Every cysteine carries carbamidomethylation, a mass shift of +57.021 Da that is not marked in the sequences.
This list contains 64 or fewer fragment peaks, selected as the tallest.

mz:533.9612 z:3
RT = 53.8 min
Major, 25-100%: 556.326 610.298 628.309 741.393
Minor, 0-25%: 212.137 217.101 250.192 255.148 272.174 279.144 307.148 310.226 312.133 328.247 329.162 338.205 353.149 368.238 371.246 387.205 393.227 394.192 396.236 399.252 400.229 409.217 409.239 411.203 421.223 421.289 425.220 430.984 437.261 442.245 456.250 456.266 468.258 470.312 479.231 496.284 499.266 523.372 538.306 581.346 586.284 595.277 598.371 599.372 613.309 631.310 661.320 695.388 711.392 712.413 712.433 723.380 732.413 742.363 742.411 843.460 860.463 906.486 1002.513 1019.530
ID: EAVRGDIFNQVVPR (99%)
Modified residues: none | Chemical formula: C70H114N22O21 | Mass error: +5.5 ppm | Protein match: NAD-dependent protein deacetylase sirtuin-1 (SIRT1, Q96EB6) | Location: 381-394 | Taxon: Homo sapiens | Measured neutral mass: 1598.862 Da
Interpreted peaks: 272.174: y2; 371.246: y3; 470.312: y4; 598.371: y5; 712.413: y6; 456.266: b4; 628.309: b6; 741.393: b7; 1002.513: b9; 255.148: y2-NH3; 581.346: y5-NH3; 695.388: y6-NH3; 610.298: b6-H2O; 723.380: b7-H2O; 329.162: int(RGD); 442.245: int(RGDI)

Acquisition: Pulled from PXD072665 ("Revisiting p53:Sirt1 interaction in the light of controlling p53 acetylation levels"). Source species: Homo sapiens. Conditions of this sample: material: recombinant Sirt1; treatment: DSBU cross-linking; extract: AspN and trypsin digest. Proteolytic enzyme: trypsin.